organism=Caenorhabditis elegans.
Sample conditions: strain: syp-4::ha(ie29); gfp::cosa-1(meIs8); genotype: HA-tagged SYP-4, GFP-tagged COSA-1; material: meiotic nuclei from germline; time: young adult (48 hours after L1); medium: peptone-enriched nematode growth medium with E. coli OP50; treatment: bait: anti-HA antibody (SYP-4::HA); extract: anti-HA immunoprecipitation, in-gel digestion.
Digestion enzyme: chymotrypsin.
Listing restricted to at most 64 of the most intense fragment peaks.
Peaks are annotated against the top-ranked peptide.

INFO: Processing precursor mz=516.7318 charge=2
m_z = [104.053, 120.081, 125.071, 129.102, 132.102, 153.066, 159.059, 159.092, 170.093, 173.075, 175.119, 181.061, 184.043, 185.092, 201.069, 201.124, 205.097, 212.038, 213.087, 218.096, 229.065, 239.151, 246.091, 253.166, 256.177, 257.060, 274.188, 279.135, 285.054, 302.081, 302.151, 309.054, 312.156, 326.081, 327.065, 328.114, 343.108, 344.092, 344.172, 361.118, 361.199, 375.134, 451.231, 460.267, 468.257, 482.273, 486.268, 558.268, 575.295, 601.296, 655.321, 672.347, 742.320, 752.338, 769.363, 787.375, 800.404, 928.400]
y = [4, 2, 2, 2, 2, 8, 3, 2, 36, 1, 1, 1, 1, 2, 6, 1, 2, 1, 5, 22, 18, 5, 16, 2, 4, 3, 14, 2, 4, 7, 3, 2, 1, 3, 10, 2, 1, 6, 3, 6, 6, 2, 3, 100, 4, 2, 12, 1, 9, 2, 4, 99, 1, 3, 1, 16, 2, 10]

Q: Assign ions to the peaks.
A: {"205.097": "y1 +W", "361.199": "y2 +R", "460.267": "y3 +V", "575.295": "y4 +D", "672.347": "y5 +P", "787.375": "y6 +D", "246.091": "b2 +NM", "361.118": "b3 +D", "344.172": "y2-NH3", "558.268": "y4-NH3", "655.321": "y5-NH3", "769.363": "y6-H2O", "229.065": "b2-NH3", "343.108": "b3-H2O", "344.092": "b3-NH3", "218.096": "a2", "185.092": "int DP-CO", "213.087": "int DP", "256.177": "int VR", "312.156": "int PDV", "328.114": "int DPD", "468.257": "int PDVR", "104.053": "immonium M", "159.092": "immonium W"}

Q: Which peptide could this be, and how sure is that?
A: {"NMDPDVRW": 0.99}